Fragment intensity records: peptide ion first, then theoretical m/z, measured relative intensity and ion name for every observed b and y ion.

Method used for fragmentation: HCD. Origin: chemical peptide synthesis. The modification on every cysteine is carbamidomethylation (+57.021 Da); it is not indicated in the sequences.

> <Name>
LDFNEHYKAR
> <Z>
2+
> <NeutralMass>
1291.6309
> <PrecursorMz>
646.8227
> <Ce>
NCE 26
m/z | norm. int. | label
:-: | :-: | :-:
532.7672 | 100 | y8++
590.2807 | 32 | y9++
674.3733 | 25 | y5
537.3143 | 13 | y4
459.2330 | 12 | y7++
917.4588 | 11 | y7
803.4158 | 10 | y6
756.3311 | 10 | b6
524.2484 | 10 | b8++
175.1190 | 9 | y1
374.2510 | 9 | y3
229.1183 | 8 | b2
1047.4894 | 8 | b8
246.1561 | 7 | y2
1064.5272 | 7 | y8
919.3945 | 7 | b7
1118.5265 | 3 | b9
1179.5542 | 3 | y9
$$$$

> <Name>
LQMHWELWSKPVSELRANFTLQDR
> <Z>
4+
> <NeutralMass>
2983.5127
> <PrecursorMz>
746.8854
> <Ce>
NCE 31
m/z | norm. int. | label
:-: | :-: | :-:
823.4365 | 100 | y14++
175.1190 | 18 | y1
242.1499 | 15 | b2
725.3759 | 14 | y12++
617.3386 | 13 | y10++
938.4553 | 10 | b7
871.4504 | 10 | y21+++
825.3712 | 9 | b6
930.9999 | 9 | y16++
549.2934 | 7 | y14+++
1211.5667 | 6 | b9
825.7642 | 5 | y20+++
887.4839 | 5 | y15++
1024.0397 | 5 | y17++
1238.1426 | 4 | y20++
1124.5345 | 4 | b8
915.1306 | 4 | y22+++
1080.5817 | 4 | y18++
893.4476 | 4 | y7
774.9101 | 4 | y13++
510.2493 | 4 | b4
1103.5649 | 4 | b18++
720.7235 | 4 | y18+++
1145.1029 | 3 | y19++
718.8608 | 3 | b11++
531.2885 | 3 | y4
696.3286 | 3 | b5
591.9917 | 3 | y15+++
$$$$

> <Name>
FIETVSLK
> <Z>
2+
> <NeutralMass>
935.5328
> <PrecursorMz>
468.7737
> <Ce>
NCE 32
m/z | norm. int. | label
:-: | :-: | :-:
676.3876 | 100 | y6
347.2289 | 35 | y3
547.3450 | 25 | y5
261.1598 | 18 | b2
789.4716 | 18 | y7
260.1969 | 13 | y2
147.1128 | 12 | y1
446.2973 | 11 | y4
390.2024 | 2 | b3
395.2395 | 1 | y7++
491.2500 | 1 | b4
223.6523 | 1 | y4++
$$$$

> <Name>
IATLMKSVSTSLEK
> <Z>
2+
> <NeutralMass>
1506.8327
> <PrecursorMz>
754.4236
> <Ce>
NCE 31
m/z | norm. int. | label
:-: | :-: | :-:
850.4517 | 100 | y8
978.5466 | 91 | y9
1109.5870 | 77 | y10
662.3630 | 76 | y12++
286.1761 | 59 | b3
745.4277 | 58 | b7
697.8816 | 54 | y13++
147.1128 | 33 | y1
664.3512 | 33 | y6
185.1284 | 32 | b2
763.4196 | 23 | y7
611.8392 | 22 | y11++
1222.6711 | 21 | y11
1323.7189 | 20 | y12
276.1554 | 18 | y2
399.2602 | 15 | b4
476.2715 | 13 | y4
555.2972 | 12 | y10++
530.3007 | 11 | b5
389.2395 | 11 | y3
489.7769 | 9 | y9++
577.3192 | 5 | y5
1119.6078 | 4 | b11
658.3956 | 4 | b6
844.4961 | 3 | b8
1394.7560 | 3 | y13
$$$$

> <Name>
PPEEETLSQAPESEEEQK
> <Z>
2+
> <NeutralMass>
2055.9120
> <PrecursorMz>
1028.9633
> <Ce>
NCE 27
m/z | norm. int. | label
:-: | :-: | :-:
975.4266 | 100 | y8
1082.5000 | 68 | b10
1261.5543 | 48 | y11
1046.4636 | 39 | y9
1011.4630 | 39 | b9
796.3723 | 37 | b7
980.4369 | 36 | y17++
582.2406 | 29 | b5
275.1714 | 27 | y2
533.2566 | 26 | y4
749.3312 | 23 | y6
453.1980 | 20 | b4
1782.7552 | 17 | b16
1475.6860 | 17 | y13
683.2883 | 13 | b6
404.2140 | 12 | y3
324.1554 | 12 | b3
1374.6383 | 9 | y12
662.2991 | 9 | y5
$$$$

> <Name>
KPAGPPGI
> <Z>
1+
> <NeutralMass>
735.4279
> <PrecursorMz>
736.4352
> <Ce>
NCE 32
m/z | norm. int. | label
:-: | :-: | :-:
383.2289 | 100 | y4
608.3402 | 38 | y7
440.2504 | 32 | y5
286.1761 | 19 | y3
451.2664 | 15 | b5
297.1921 | 11 | b3
354.2136 | 10 | b4
605.3406 | 5 | b7
226.1550 | 5 | b2
511.2875 | 5 | y6
548.3191 | 2 | b6
132.1019 | 1 | y1
$$$$

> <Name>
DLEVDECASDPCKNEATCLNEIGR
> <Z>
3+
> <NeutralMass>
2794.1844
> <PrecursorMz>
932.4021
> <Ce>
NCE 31
m/z | norm. int. | label
:-: | :-: | :-:
831.3903 | 100 | y14++
229.1183 | 99 | b2
358.1609 | 86 | b3
962.4724 | 49 | y8
1169.9885 | 45 | y20++
1033.5095 | 38 | y9
1219.5227 | 32 | y21++
1276.5950 | 28 | y11
861.4247 | 28 | y7
232.1404 | 21 | y2
588.3100 | 21 | y5
1162.5521 | 20 | y10
1047.9537 | 20 | y18++
1661.7734 | 20 | y14
701.3940 | 18 | y6
1112.4750 | 17 | y19++
967.9384 | 16 | y17++
345.2245 | 15 | y3
1284.0439 | 12 | y22++
457.2293 | 12 | b4
474.2671 | 12 | y4
175.1190 | 8 | y1
702.8486 | 8 | y12++
888.9038 | 7 | y15++
782.8640 | 6 | y13++
1404.6899 | 6 | y12
431.2160 | 5 | y7++
$$$$

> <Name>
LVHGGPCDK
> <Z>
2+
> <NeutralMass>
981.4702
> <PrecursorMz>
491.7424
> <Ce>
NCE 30
m/z | norm. int. | label
:-: | :-: | :-:
385.6661 | 100 | y7++
633.2661 | 34 | y6
770.3250 | 20 | y7
350.2187 | 9 | b3
435.2003 | 8 | y8++
147.1128 | 8 | y1
576.2446 | 6 | y5
519.2231 | 3 | y4
262.1397 | 2 | y2
$$$$